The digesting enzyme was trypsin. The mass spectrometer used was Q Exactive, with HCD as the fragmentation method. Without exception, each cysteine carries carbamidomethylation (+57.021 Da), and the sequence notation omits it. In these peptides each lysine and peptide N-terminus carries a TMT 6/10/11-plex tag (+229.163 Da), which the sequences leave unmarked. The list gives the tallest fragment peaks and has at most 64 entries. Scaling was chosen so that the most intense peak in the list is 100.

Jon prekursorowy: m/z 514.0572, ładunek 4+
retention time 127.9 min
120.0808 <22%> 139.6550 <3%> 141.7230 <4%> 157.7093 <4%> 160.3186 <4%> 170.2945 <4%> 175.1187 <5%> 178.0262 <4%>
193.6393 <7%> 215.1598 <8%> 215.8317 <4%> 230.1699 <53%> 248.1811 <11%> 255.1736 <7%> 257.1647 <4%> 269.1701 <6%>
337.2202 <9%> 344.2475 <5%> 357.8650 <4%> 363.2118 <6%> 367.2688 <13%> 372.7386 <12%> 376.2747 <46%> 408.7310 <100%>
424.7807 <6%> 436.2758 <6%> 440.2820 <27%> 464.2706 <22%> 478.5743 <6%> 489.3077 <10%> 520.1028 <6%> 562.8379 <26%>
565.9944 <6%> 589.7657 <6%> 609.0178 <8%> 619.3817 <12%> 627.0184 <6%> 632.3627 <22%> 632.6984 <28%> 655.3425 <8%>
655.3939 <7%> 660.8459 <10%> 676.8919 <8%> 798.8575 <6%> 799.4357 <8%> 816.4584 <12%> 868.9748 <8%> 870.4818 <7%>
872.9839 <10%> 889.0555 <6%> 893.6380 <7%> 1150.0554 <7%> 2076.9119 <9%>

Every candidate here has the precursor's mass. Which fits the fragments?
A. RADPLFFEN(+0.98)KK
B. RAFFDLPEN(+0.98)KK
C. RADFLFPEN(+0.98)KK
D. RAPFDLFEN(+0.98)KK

D

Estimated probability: 99%
Fragment assignments: F immonium = 120.0808, b1++ = 193.6393, intact tag = 230.1699, b3-NH3++ = 269.1701, y2++ = 367.2688, y1 = 376.2747, b5++ = 408.7310, y3++ = 424.7807, b2-NH3 = 440.2820, y4++ = 489.3077, y5++ = 562.8379, y6++ = 619.3817, b9++ = 660.8459, y7++ = 676.8919, b5-NH3 = 799.4357, b5 = 816.4584